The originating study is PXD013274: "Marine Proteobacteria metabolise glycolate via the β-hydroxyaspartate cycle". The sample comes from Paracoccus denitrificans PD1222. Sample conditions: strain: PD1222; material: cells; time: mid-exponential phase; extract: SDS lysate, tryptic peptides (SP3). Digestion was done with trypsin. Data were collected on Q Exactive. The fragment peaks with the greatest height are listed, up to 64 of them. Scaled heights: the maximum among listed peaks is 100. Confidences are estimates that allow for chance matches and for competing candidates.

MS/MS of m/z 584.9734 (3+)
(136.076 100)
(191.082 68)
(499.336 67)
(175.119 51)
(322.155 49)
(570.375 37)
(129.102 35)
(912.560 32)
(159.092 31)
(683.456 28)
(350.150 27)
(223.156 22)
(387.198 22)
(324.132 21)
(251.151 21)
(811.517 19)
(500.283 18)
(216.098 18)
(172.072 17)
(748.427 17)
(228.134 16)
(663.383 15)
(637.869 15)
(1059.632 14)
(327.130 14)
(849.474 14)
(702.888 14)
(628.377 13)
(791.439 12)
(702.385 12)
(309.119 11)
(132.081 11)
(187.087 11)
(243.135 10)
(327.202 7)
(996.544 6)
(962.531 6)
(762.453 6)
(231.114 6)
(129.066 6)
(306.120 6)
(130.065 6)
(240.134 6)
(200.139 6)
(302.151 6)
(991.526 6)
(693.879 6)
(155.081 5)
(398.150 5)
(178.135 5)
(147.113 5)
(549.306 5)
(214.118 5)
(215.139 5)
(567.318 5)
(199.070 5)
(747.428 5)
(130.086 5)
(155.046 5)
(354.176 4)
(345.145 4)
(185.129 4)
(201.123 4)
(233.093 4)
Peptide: YWESQFTQLAPVKR [firm, 99%]
Formula: C82H121N21O22 | Monoisotopic mass: 1751.8995 Da | Precursor error: -0.6 ppm | Cleavages seen: 9 of 13 | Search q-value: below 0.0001 | Protein: Putative transcriptional regulator, MerR family (Pden_1864, A1B367) | Species: Paracoccus denitrificans | Observed mass: 1751.898 Da | Order taken from the database: Y1-W2, S4-Q5, P11-K13
Assigned peaks: 136.076 = immonium Y, 159.092 = immonium W, 175.119 = y1, 185.129 = internal LA, 216.098 = internal SQ, 322.155 = a2, 350.150 = b2, 499.336 = y4, 570.375 = y5, 637.869 = y11^2, 683.456 = y6, 693.879 = y12-NH3^2, 702.385 = y12^2, 702.888 = y12^2 13C, 811.517 = y7, 912.560 = y8, 1059.632 = y9